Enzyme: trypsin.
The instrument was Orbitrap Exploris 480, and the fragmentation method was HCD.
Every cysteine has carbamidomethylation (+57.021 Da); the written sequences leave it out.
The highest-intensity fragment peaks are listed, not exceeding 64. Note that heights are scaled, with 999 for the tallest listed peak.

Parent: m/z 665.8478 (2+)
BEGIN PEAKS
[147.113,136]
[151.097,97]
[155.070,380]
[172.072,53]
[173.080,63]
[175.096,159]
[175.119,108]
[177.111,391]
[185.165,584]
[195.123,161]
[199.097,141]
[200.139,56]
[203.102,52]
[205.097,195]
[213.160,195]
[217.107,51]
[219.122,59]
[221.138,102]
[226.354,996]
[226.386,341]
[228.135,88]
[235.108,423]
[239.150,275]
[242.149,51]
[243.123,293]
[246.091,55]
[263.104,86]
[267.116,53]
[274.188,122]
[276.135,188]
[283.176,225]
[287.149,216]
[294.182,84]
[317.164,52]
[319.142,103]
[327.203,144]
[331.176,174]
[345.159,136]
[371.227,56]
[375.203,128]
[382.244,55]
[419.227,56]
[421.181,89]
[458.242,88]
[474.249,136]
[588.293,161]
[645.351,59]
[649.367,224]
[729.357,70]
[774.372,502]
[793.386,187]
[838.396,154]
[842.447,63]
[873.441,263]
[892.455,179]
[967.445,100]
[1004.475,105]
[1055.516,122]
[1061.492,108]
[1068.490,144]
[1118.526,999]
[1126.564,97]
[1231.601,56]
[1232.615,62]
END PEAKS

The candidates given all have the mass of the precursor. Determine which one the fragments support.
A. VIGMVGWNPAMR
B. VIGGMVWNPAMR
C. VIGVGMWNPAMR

Answer: B
Tally of matched b and y ions: 8 for A, 12 for B and 8 for C.

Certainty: 0.90
Fragment annotation:
| m/z | ion |
|---|---|
| 1118.526 | y10 |
| 185.165 | a2 |
| 774.372 | y6 |
| 873.441 | y7 |
| 213.160 | b2 |
| 588.293 | y5 |
| 327.203 | b4 |
| 345.159 | int. GGMV |
| 474.249 | y4 |
| 175.119 | y1 |
| 1061.492 | y9 |
| 1004.475 | y8 |
| 228.135 | int. IGG |
| 458.242 | b5 |
| 1231.601 | y11 |
| 246.091 | int. GGM |